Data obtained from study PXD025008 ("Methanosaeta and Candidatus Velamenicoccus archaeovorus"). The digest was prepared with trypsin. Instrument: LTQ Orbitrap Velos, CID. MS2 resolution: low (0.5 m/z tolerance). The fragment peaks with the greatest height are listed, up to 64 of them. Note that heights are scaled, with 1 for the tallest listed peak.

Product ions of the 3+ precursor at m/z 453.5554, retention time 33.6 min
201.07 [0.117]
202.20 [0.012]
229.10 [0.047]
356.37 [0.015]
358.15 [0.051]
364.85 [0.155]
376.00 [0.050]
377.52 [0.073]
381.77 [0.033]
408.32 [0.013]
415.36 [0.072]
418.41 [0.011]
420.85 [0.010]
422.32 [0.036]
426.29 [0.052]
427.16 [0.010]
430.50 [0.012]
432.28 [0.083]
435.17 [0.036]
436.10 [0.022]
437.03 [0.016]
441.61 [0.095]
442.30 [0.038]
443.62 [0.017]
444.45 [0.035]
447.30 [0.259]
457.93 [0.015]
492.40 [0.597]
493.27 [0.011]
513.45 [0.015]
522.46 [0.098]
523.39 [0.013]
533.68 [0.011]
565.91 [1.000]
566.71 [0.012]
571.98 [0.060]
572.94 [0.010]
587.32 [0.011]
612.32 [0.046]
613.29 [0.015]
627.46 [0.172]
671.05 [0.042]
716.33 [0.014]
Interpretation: DLM(ox)APVEHQFR
Confidence in the match: 0.99
Chemical formula: C59H91N17O18S
Error: -0.4 ppm
Share of listed intensity explained: 65%
Bonds covered: 4 of 10
Observed mass: 1357.644 Da
Residues whose order the peaks leave open: P5-R11
Fragment ions: y8^2 at 492.40, y9^2 at 565.91, y10^3 at 415.36, b2 at 229.10, b3 at 376.00, b4 at 447.30, y3-H2O at 432.28, b3-H2O at 358.15, a2 at 201.07